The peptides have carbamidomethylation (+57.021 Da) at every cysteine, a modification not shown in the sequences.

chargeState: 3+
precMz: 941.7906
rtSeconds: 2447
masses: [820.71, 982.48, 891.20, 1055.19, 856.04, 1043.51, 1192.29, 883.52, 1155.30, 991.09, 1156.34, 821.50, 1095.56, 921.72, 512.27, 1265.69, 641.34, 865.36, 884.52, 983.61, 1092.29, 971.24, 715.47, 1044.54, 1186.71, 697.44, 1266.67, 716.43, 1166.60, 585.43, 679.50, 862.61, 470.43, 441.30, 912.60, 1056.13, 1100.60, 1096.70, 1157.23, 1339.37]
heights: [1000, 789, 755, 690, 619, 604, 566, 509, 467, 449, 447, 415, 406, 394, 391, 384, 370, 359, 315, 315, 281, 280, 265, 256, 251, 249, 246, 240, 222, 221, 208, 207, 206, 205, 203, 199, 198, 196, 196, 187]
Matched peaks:
441.30,y3 +FFK
512.27,y4 +A
641.34,y5 +E
883.52,y7 +EL
982.48,y8 +V
1095.56,y9 +I
1166.60,y10 +A
862.61,y15 2+
891.20,y16 2+ +G
991.09,y18 2+ +AE
1055.19,y19 2+ +Q
1155.30,y21 2+ +TV
715.47,b7
1043.51,b10 +QAE
1100.60,b11 +G
865.36,b17 2+
921.72,b18 2+ +I
971.24,b19 2+ +V
1092.29,b21 2+ +EL
1192.29,b23 2+ +EA
1265.69,b24 2+ +F
1339.37,b25 2+ +F
697.44,b7-H2O
856.04,b17-H2O 2+
912.60,b18-H2O 2+
884.52,y7 13C
983.61,y8 13C
1044.54,b10 13C
1096.70,y9 13C
Rank 1: NGETITVQAEGPDEDTAIVELEAFFK
Reliability: very likely
Molecular formula: C124H191N29O46
Calculated mass: 2822.3498 Da
Precursor error: +0.1 ppm
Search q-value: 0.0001
Protein: HPr family phosphocarrier protein (B2M23_13050, A0AAC9W3T3)
Residues: 57-82
Taxon: Eubacterium limosum
Order not shown by the fragments: N1-I5, T6-V7, A9-E10, P12-T16, E20-L21

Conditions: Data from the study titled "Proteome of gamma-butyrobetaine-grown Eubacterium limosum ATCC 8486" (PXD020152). Sample origin: Eubacterium limosum. The sample: strain: ATCC 8486; genome: CP019962.1; material: cells; treatment: gamma-butyrobetaine as growth substrate; dose: 50 mM; medium: defined anaerobic low salt medium. The sample was digested using trypsin. These spectra were measured on Orbitrap Fusion. The fragment scans are low resolution (about ±0.5 m/z).